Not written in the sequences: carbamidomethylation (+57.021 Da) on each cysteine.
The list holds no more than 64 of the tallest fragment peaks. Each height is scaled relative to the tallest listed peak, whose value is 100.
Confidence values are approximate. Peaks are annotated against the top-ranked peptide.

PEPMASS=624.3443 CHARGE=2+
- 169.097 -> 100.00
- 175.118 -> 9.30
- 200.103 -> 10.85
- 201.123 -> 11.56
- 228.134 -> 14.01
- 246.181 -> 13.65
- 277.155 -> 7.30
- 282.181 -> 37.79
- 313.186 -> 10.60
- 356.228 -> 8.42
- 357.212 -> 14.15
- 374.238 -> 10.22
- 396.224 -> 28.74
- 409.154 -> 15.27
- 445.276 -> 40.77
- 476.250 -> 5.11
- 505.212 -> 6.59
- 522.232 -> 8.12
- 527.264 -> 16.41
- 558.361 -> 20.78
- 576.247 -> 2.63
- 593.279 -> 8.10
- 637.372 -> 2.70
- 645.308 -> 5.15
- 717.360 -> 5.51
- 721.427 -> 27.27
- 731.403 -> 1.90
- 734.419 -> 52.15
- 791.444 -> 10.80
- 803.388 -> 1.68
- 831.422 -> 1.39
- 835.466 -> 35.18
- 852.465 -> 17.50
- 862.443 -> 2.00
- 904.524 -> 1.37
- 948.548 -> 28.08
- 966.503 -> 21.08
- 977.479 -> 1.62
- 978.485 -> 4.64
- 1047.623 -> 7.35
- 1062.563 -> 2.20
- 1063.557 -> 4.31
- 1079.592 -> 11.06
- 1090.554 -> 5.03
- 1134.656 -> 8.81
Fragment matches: 169.097 b2 | 200.103 int(AQ) | 228.134 int(LN) | 246.181 y2 | 277.155 int(YI) | 282.181 b3 | 313.186 int(IAQ) | 356.228 y3-H2O | 357.212 y3-NH3 | 374.238 y3 | 396.224 b4 | 409.154 int(NMY) | 445.276 y4 | 476.250 int(YIAQ) | 527.264 b5 | 558.361 y5 | 721.427 y6 | 852.465 y7 | 966.503 y8 | 1062.563 y9-NH3 | 1079.592 y9
Proposed peptides:
#1 [+26.0157]-AALNMYIAQVK (fairly confident, 90%)
Calculated monoisotopic mass: 1246.6744 Da; Error: -0.3 ppm; Matched intensity: 66%; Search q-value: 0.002; Measured neutral mass: 1246.674 Da; Order taken from the database: A1-A2, V10-K11

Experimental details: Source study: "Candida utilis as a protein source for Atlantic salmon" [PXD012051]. This sample is of Salmo salar origin. Experimental condition: material: blood plasma. Proteolysis: trypsin. Which instrument? Q Exactive.